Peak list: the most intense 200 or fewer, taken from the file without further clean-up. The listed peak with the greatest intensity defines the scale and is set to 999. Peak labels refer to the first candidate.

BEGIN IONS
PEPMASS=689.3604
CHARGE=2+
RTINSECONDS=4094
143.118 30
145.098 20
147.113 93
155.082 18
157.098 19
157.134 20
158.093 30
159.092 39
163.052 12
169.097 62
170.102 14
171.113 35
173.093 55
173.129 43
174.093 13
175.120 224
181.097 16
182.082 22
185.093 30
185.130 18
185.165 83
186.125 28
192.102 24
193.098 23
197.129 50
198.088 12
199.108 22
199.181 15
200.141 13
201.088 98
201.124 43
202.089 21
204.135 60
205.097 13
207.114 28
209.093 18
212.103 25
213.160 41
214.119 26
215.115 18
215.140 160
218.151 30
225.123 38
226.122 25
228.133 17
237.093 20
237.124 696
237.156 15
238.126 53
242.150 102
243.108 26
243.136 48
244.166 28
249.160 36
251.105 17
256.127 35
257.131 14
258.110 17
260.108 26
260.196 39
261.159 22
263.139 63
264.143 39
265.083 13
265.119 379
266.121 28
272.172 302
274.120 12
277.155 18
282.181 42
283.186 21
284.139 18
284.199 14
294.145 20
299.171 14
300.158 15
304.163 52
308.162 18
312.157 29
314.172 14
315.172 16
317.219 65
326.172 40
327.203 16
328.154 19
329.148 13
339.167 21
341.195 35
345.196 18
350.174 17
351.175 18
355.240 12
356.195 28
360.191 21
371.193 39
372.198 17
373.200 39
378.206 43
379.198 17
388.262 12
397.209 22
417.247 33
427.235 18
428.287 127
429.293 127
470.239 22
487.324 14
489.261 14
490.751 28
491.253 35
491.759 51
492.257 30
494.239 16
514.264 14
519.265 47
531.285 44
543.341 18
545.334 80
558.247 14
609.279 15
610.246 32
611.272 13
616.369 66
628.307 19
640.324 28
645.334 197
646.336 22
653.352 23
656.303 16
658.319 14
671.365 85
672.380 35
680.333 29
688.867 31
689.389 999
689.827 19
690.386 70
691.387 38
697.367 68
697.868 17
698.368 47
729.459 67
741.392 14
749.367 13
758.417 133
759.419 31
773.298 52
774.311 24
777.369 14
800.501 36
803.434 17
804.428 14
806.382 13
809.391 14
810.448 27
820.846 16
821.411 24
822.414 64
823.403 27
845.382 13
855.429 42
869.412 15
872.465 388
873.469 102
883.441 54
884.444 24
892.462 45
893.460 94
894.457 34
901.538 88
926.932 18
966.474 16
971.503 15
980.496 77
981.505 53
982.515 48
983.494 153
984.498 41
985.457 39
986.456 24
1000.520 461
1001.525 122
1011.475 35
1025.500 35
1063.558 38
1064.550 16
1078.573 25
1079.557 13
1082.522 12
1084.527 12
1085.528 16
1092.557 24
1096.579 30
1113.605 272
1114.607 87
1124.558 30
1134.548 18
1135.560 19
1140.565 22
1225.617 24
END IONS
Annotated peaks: 158.09 [y1-NH3], 175.12 [y1], 200.14 [int NL-CO], 215.12 [int QN-CO], 215.14 [int LE-CO], 225.12 [int LE-H2O], 228.13 [int NL], 237.12 [a2], 238.13 [a2 isotope], 242.15 [int IQ], 243.11 [int QN], 243.14 [int LE], 249.16 [int YI-CO], 265.12 [b2], 266.12 [b2 isotope], 277.16 [int YI], 304.16 [y2], 356.20 [int IQN], 360.19 [b3-H2O], 378.21 [b3], 417.25 [y3], 470.24 [int QNLN], 491.76 [y8-H2O++], 492.26 [y8-H2O++ isotope], 514.26 [y4-NH3], 531.29 [y4], 628.31 [y5-NH3], 645.33 [y5], 646.34 [y5 isotope], 741.39 [y6-NH3], 758.42 [y6], 759.42 [y6 isotope], 855.43 [y7-NH3], 872.47 [y7], 873.47 [y7 isotope], 983.49 [y8-NH3], 984.50 [y8-NH3 isotope], 1000.52 [y8], 1001.53 [y8 isotope], 1096.58 [y9-NH3], 1113.61 [y9], 1114.61 [y9 isotope]
Top hit: TYIQNLNNLER
ID confidence: very strong
Modifications: none
Chemical formula: C59H96N18O20
Precursor error: +1.0 ppm
Cleavages seen: 9 of 10
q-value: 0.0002
Order not shown by the fragments: T1-Y2

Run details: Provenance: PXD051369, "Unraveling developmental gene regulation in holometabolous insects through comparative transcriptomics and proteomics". Derived from Bombyx mori. Experimental condition: material: whole animal; time: pupa, day 3 post-pupation; stage: pupa. The proteins were cleaved with trypsin. The instrument in this experiment was Orbitrap Exploris 480; ions were fragmented by HCD.